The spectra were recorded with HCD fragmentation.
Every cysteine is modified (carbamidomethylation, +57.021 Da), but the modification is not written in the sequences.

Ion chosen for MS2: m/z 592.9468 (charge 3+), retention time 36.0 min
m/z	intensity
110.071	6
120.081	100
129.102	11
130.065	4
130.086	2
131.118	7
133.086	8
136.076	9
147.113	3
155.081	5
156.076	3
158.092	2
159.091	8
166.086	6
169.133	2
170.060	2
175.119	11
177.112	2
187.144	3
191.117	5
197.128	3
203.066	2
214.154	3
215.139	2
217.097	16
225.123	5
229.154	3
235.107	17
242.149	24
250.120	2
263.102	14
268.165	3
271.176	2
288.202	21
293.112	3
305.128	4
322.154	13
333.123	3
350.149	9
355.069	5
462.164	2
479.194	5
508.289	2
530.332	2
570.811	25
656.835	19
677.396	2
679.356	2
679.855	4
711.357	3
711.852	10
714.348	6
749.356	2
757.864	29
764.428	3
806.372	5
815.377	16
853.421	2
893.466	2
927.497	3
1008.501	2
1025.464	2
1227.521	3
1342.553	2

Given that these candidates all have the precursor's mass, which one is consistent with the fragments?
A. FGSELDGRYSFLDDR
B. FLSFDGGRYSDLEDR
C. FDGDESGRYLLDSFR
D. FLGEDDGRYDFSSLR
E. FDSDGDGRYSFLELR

The peptide is FDSDGDGRYSFLELR (E).

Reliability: 99%
Labelled peaks: 175.119 = y1, 288.202 = y2, 530.332 = y4, 677.396 = y5, 764.428 = y6, 927.497 = y7, 570.811 = y9++, 656.835 = y11++, 714.348 = y12++, 757.864 = y13++, 815.377 = y14++, 263.102 = b2, 158.092 = y1-NH3, 271.176 = y2-NH3, 749.356 = y13-NH3++, 806.372 = y14-H2O++, 235.107 = a2, 203.066 = internal DS, 120.081 = immonium F, 136.076 = immonium Y